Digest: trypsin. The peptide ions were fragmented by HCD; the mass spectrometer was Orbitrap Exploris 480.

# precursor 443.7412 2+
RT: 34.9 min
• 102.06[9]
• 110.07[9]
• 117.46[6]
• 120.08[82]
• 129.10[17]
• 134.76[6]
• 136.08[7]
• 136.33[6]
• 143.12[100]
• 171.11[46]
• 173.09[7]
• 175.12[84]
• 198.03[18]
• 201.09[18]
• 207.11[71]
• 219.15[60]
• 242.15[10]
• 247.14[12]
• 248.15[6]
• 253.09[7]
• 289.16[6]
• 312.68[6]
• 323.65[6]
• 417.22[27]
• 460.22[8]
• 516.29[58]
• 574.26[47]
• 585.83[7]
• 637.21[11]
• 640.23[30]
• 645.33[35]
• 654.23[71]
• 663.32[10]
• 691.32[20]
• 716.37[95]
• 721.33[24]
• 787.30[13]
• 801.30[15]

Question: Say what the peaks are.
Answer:
- y1+ +R, 175.12
- y2+ +N, 289.16
- y3+ +Q, 417.22
- y4+ +V, 516.29
- y5+ +E, 645.33
- y6+ +A, 716.37
- b2+ +GL, 171.11
- b3+ +A, 242.15
- a2+, 143.12
- int. AE-CO, 173.09
- int. AE, 201.09
- imm. E, 102.06

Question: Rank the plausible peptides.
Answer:
- GLAEVQNR (99%)